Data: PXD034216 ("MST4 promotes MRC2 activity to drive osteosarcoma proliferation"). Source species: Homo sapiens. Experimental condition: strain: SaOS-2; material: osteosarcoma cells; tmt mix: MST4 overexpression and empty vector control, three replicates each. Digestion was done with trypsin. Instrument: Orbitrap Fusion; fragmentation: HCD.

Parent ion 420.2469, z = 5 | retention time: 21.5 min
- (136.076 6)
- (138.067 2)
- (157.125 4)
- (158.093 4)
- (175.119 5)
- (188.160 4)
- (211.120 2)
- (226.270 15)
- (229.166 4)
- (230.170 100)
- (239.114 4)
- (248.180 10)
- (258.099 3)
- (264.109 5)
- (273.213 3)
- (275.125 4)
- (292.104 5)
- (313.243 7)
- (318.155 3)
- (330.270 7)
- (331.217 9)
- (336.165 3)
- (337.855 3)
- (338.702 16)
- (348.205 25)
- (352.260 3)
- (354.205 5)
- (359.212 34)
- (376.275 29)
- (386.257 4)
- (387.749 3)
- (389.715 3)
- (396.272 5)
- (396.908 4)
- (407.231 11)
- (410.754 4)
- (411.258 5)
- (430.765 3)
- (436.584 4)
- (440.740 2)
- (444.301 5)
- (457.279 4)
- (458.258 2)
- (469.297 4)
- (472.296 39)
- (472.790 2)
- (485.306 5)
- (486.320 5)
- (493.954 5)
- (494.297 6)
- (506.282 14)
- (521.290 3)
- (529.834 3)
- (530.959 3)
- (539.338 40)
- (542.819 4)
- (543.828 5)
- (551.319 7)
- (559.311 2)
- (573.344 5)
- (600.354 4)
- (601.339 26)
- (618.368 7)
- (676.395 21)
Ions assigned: y1 +K(tmt) at 376.28, y2 +Y at 539.34, y3 +H at 676.40, y3^2 at 338.70, y4^2 +H at 407.23, y6^2 +PT at 506.28, y6^3 at 337.86, b1 +(tmt)-E at 359.21, b2 +L at 472.30, b3 +E at 601.34, b5^2 +QK(tmt) at 543.83, a1 at 331.22, a2 at 444.30, a3 at 573.34, internal-TH-28 at 211.12, internal-TH at 239.11, internal-HH at 275.13, internal-PTH-18 at 318.16, internal-PTH at 336.17, internal-QK(tmt) at 486.32, imm(Y) at 136.08, tag ion at 230.17
Possible peptides: {"(tmt)-ELEQK(tmt)PTHHYK(tmt)": "99%"}
Modifications: a TMT 6/10/11-plex tag on the N-terminus, a TMT 6/10/11-plex tag on K5 and a TMT 6/10/11-plex tag on K11
Theoretical neutral mass: 2096.1987 Da
Mass error: -0.3 ppm
Matched intensity: 64%
Cleavages seen: 8 of 10
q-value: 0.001
From protein: WD repeat-containing protein 81 (WDR81, Q562E7)
Protein positions: 1856-1866
Taxon: Homo sapiens
Residues the ladder does not order: Q4-K5, P6-T7